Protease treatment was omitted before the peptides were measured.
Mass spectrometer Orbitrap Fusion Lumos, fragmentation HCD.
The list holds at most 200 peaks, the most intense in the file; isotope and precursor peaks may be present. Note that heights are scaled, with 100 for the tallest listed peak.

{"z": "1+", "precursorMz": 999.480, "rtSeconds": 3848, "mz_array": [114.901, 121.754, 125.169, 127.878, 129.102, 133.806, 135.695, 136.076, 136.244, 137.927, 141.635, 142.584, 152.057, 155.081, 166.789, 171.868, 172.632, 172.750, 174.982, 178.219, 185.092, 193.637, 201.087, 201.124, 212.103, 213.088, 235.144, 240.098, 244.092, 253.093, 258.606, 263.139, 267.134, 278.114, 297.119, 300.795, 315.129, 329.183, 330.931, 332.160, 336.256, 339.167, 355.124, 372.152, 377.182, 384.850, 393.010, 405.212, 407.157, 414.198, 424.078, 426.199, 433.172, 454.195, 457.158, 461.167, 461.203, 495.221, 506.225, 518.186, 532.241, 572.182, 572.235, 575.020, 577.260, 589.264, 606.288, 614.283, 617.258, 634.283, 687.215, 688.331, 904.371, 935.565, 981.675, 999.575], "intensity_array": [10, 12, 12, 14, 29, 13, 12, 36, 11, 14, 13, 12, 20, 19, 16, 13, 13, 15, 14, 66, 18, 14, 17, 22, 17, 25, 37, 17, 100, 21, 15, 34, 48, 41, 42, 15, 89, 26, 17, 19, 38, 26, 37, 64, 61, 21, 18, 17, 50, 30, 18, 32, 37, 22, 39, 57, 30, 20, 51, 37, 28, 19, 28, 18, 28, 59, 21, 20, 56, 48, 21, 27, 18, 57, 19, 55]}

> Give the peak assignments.
b3: 377.182
b6-NH3: 617.258
b4: 506.225
y2: 267.134
b6: 634.283
a2: 235.144
imm(Y): 136.076
b2: 263.139
b5: 577.260
a6: 606.288
y4-H2O: 405.212

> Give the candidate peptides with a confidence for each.
1) VYNEAGVTF - 0.99